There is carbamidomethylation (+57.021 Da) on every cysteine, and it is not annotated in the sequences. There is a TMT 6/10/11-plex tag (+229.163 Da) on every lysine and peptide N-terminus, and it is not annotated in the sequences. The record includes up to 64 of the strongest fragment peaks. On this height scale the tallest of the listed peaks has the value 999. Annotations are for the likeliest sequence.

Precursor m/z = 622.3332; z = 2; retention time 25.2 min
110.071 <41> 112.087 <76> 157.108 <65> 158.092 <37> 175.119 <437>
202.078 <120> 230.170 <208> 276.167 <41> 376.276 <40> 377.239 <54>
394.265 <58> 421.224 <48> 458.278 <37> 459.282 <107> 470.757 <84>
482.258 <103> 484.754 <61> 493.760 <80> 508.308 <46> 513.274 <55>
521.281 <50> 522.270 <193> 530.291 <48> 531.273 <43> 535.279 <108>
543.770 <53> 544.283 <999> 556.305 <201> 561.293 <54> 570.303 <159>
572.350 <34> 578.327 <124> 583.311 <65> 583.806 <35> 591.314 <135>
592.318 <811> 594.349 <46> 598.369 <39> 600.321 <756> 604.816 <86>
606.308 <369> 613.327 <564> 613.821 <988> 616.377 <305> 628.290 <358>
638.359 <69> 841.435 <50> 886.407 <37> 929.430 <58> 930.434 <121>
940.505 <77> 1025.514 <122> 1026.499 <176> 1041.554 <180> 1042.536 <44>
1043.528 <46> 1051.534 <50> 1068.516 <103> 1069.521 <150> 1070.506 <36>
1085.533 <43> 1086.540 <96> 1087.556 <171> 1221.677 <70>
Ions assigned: y1 +R 175.119, y2 +T 276.167, y5 +QLV 616.377, b1 +F 377.239, b3 +ND(na) 628.290, y1-H2O 157.108, y1-NH3 158.092, y5-H2O 598.369, b7-H2O 1051.534, precursor-H2O++ 613.327, precursor-NH3++ 613.821, Imm-R-NH3 112.087, intact tag 230.170
Candidates, best first:
1. FNDQLVTR with a sodium ion in place of a proton (+21.982 Da) (unlocalised), probability 90%
Neutral mass: 1242.652 Da

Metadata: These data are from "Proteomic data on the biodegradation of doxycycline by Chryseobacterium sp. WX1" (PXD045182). The specimen is from Chryseobacterium sp. P567. Conditions of this sample: strain: WX1; material: cells; time: 24 h; medium: doxycycline degradation medium. Cleaved with trypsin. These are HCD spectra acquired on Orbitrap Exploris 480.